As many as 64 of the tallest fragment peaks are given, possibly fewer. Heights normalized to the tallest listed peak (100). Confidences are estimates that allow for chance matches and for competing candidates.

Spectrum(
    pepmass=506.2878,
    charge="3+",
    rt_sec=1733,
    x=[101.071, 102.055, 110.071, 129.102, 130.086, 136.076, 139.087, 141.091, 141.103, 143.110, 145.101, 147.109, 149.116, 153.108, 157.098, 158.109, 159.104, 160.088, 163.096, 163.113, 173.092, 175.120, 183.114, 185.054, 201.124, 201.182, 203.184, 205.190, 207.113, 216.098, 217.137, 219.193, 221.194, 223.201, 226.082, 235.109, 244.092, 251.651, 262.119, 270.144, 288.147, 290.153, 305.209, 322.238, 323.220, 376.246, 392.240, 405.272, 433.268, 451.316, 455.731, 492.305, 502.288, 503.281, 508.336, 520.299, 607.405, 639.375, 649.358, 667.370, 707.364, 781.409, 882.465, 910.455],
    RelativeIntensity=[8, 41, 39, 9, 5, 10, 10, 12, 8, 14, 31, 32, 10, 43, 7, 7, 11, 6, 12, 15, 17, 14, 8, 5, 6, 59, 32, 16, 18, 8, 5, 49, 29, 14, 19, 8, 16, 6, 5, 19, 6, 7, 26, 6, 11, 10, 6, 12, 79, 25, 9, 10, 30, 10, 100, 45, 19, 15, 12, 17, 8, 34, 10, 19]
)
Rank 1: [iTRAQ8plex]-QSFNEVGK[iTRAQ8plex] (prob. 0.99)
Modifications: an iTRAQ 8-plex tag on the N-terminus and an iTRAQ 8-plex tag on K8
Chemical formula: C53[13C]14H109N17[15N]2O20
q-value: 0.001
Neutral mass: 1515.842 Da
Residues whose order the peaks leave open: none
Marked peaks: 451.316 y1, 508.336 y2, 607.405 y3, 433.268 b1, 520.299 b2, 667.370 b3, 781.409 b4, 910.455 b5, 502.288 b2-H2O, 649.358 b3-H2O, 405.272 a1, 492.305 a2, 639.375 a3, 101.071 Q immonium, 102.055 E immonium, 305.209 tag ion

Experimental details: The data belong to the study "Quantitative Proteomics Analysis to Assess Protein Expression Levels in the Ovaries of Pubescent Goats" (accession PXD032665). The sample was taken from Capra hircus. Experimental condition: strain: Anhui white goat; material: ovary; itraq mix: prepubertal and pubertal ovaries. Digestion protease: trypsin. Analysis was carried out on Q Exactive HF.